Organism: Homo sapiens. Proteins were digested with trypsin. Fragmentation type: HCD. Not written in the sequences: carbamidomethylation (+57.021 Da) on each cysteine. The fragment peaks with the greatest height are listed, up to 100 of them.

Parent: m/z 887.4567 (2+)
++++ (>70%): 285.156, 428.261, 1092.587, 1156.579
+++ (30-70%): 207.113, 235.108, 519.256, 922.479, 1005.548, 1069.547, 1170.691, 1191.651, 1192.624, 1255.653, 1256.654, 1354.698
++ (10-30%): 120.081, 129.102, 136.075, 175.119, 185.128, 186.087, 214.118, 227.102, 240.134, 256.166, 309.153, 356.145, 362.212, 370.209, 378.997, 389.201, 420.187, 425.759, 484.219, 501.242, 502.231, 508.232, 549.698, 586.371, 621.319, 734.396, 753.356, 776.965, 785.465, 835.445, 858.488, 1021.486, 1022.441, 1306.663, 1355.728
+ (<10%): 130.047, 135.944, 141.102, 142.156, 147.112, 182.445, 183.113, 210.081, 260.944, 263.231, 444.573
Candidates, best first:
1. SFGQVVSFSTLIM[+15.9949]WR (0.99)
Elemental formula: C82H124N20O22S; Theoretical neutral mass: 1772.8920 Da; Matched intensity: 55%; Bonds covered: 11 of 14; From protein: Testis-specific Y-encoded-like protein 6 (TSPYL6, Q8N831); Protein positions: 317-331
Identified fragments: 120.081 immonium F, 175.119 y1+, 207.113 a2+, 235.108 b2+, 285.156 internal GQV, 420.187 b4+, 501.242 b5-H2O+, 502.231 b5-NH3+, 508.232 y3+, 519.256 b5+, 621.319 y4+, 734.396 y5+, 835.445 y6+, 922.479 y7+, 1005.548 y8-CH4SO+, 1069.547 y8+, 1092.587 y9-CH4SO+, 1156.579 y9+, 1191.651 y10-CH4SO+, 1255.653 y10+, 1256.654 y10+ iso1